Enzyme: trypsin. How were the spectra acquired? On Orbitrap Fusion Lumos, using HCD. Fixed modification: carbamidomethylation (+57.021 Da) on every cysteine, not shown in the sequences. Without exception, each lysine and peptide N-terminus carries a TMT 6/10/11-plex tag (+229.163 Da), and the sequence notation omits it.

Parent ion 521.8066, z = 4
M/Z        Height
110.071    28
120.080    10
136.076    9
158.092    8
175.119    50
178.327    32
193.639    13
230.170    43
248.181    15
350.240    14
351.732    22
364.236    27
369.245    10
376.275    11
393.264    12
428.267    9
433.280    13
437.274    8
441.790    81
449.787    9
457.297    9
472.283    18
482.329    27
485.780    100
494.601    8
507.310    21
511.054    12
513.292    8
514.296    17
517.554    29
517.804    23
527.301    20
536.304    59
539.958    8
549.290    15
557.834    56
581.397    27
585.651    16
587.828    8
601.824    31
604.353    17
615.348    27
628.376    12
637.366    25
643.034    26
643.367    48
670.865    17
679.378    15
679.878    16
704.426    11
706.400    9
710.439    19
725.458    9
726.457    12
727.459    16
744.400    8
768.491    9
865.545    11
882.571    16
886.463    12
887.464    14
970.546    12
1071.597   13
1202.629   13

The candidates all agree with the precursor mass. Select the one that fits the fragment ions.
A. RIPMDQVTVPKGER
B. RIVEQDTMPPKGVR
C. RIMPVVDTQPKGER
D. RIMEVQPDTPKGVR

The answer is B, RIVEQDTMPPKGVR.

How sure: 99%
Peak identities:
m/z 158.092: y1-NH3
m/z 175.119: y1
m/z 193.639: b1^2
m/z 230.170: intact tag
m/z 364.236: b4^2
m/z 393.264: y5^2
m/z 428.267: b5^2
m/z 433.280: y6-NH3^2
m/z 441.790: y6^2
m/z 482.329: b2-NH3
m/z 485.780: b6^2
m/z 507.310: y7^2
m/z 517.554: p-NH3^4
m/z 517.804: p-NH3^4 M+1
m/z 527.301: b7-H2O^2
m/z 536.304: b7^2
m/z 557.834: y8^2
m/z 581.397: b3-NH3
m/z 601.824: b8^2
m/z 604.353: b12^3
m/z 615.348: y9^2
m/z 637.366: b13^3
m/z 670.865: y10-NH3^2
m/z 679.378: y10^2
m/z 679.878: y10^2 M+1
m/z 710.439: b4-NH3
m/z 727.459: b4
m/z 768.491: y5-NH3
m/z 865.545: y6-NH3
m/z 882.571: y6
m/z 970.546: b6
m/z 1071.597: b7
m/z 1202.629: b8